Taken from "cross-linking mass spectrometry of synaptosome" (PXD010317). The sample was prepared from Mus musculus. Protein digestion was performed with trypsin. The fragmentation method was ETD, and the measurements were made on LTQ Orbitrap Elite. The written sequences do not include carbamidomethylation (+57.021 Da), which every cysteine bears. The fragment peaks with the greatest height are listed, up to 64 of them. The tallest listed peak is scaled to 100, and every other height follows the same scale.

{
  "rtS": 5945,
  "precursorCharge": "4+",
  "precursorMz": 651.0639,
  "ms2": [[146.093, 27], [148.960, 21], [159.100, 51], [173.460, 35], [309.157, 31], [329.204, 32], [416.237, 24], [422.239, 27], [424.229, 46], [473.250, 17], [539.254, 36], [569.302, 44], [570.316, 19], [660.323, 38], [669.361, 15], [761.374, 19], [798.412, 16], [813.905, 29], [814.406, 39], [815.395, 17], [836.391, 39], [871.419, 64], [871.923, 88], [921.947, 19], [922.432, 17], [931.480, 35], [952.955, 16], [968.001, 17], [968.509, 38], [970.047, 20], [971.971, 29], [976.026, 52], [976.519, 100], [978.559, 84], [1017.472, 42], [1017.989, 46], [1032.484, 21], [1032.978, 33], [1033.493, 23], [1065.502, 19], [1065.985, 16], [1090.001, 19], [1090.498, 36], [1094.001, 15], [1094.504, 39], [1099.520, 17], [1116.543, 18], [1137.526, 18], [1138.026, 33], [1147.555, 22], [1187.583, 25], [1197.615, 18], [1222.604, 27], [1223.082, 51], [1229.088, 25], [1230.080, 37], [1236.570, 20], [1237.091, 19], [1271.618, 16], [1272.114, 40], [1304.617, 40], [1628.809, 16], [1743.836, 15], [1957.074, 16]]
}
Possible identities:
#1 QYIFEYDSSDRLHAVTM(+15.99)PSVAR	almost certain
Explained intensity: 43% | Source protein: Teneurin-2 (Tenm2, Q9WTS5) | Protein positions: 1940-1961 | Stretches of unproven order: S8-D10, R11-H13, M17-P18, V20-A21
Ions assigned: z(1) +R (159.100), z(3) +VA (329.204), z(4) +S (416.237), z(6) +M(+15.99)P (660.323), z(7) +T (761.374), z(9) +AV (931.480), z(12)^2 +RLH (669.361), z(15)^2 +SSD (813.905), z(16)^2 +D (871.419), z(17)^2 +Y (952.955), z(18)^2 +E (1017.472), z(20)^2 +IF (1147.555), z(21)^2 +Y (1229.088), c(1) +Q (146.093), c(2) +Y (309.157), c(3) +I (422.239), c(4) +F (569.302), c(13)^2 (836.391), c(14)^2 +A (871.923), c(16)^2 +VT (971.971), c(18)^2 +M(+15.99)P (1094.001), c(19)^2 +S (1137.526), c(21)^2 +VA (1222.604), c(21)^3 (815.395), z(15)^2 iso1 (814.406), c(19)^2 iso1 (1138.026)